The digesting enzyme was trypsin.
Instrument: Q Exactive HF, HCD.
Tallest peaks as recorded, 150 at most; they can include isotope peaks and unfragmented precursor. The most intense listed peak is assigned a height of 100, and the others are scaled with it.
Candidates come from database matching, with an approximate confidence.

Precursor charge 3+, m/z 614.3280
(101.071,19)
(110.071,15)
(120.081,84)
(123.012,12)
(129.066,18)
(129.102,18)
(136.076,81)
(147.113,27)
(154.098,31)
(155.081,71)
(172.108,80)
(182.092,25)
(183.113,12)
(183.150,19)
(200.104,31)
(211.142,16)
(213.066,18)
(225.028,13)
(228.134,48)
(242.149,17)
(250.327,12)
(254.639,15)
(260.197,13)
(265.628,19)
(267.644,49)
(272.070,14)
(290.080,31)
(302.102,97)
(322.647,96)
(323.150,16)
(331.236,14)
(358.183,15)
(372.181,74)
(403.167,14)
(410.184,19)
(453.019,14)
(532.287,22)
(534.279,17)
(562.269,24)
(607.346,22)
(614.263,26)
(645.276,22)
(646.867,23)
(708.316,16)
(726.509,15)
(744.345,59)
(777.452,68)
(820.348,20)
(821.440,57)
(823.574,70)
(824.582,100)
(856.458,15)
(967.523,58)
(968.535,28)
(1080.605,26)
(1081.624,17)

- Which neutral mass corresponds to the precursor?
  Mass (neutral) 1839.962 Da, computed as (m/z − 1.00728) × 3.

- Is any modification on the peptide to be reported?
  Yes, report oxidation to kynurenine on W10.

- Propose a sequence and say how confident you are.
  QAPGGHNVIW(kyn)GLFEALK
Match confidence: 90%

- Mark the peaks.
  101.071 a(1)+ | 110.071 imm H | 120.081 imm F | 129.102 y(1)-H2O+ | 147.113 y(1)+ | 155.081 internal-PG | 172.108 a(2)+ | 182.092 b(2)-H2O+ | 200.104 b(2)+ | 260.197 y(2)+ | 265.628 b(6)-H2O++ | 322.647 b(7)-H2O++ | 323.150 b(7)-H2O++ 13C | 331.236 y(3)+ | 372.181 b(8)-H2O++ | 532.287 y(9)-NH3++ | 607.346 y(5)+ | 645.276 b(7)-NH3+ | 744.345 b(8)-NH3+ | 777.452 y(7)+ | 821.440 y(15)++ | 967.523 y(8)+ | 968.535 y(8)+ 13C | 1080.605 y(9)+

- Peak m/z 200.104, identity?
  m/z 200.104, ion b(2)+, the first 2 residues (QA), charge 1+.